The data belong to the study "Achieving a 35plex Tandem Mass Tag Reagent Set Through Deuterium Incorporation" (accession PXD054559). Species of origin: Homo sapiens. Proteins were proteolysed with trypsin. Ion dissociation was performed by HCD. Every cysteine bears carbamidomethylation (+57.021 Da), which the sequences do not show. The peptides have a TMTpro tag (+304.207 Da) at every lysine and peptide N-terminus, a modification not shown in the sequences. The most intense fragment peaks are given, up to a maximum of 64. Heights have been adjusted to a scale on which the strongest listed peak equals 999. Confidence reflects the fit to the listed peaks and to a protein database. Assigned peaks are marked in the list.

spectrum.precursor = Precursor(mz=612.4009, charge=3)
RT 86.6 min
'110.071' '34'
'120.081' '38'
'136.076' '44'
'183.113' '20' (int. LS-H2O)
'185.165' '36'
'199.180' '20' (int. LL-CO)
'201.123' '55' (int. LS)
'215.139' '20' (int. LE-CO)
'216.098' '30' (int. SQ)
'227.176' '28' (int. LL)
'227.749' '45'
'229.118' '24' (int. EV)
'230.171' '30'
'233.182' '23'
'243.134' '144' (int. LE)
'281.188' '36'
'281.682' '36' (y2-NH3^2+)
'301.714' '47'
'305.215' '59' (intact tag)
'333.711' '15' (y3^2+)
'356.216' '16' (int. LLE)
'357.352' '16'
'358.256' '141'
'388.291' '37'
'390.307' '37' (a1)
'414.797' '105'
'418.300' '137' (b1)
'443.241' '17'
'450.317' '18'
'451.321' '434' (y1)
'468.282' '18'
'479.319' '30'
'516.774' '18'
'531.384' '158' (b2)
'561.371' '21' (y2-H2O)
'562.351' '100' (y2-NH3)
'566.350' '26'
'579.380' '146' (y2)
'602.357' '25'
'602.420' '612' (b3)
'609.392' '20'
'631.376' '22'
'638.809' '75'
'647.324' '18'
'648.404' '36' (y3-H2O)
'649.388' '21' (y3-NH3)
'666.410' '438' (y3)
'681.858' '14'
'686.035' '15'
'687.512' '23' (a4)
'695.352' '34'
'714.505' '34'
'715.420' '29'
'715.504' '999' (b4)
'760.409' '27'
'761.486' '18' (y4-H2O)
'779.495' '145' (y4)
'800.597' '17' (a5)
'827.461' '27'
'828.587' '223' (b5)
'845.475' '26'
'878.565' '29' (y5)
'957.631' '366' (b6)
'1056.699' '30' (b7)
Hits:
  LIALLEVLSQK, firm
Elemental formula: C73[13C]14H153N15[15N]4O22
Mass error: +1.1 ppm
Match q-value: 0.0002
Measured neutral mass: 1834.181 Da